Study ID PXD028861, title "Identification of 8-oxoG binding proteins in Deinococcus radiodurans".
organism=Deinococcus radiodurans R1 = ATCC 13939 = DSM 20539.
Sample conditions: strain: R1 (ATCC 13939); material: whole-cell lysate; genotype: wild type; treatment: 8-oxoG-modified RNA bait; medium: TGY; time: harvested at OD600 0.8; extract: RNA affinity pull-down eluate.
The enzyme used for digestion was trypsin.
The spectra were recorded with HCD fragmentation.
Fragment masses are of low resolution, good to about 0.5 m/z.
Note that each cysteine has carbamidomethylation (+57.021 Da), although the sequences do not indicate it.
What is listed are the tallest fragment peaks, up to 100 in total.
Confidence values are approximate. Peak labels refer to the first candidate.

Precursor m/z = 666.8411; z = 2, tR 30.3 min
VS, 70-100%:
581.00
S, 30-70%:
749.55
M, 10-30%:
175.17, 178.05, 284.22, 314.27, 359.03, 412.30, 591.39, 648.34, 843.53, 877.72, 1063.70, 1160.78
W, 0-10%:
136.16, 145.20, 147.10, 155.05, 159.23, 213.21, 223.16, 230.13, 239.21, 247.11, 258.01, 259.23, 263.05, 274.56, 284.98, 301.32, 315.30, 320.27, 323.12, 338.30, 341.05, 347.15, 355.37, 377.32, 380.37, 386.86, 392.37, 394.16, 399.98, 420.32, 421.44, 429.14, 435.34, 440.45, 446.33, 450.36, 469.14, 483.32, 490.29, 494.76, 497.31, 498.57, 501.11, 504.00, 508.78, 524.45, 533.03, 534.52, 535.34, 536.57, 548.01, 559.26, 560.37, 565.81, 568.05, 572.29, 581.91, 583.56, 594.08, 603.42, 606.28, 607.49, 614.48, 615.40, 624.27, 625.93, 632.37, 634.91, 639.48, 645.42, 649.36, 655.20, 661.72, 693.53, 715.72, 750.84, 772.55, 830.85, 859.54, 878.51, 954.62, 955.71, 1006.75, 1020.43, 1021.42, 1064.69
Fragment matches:
ion	m/z
y1 +R	175.17
y3 +TT	377.32
y4 +L	490.29
y5 +T	591.39
y7 +GT	749.55
y8 +Q	877.72
y9 +E	1006.75
y10 +G	1063.70
y11 +P	1160.78
y11^2+	581.00
b9	843.53
y8-H2O	859.54
b2-H2O	155.05
a2	145.20
y10 isotope	1064.69
Candidate: TAPGEQGTTLTTR
Confidence: 99%
Also possible: none
Share of listed intensity explained: 31% | Bond coverage: 9 of 12 | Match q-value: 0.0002 | Source protein: Catalase (katA, Q59337) | Residues: 24-36 | Order not fixed by the main ion series: T1-A2, G7-T8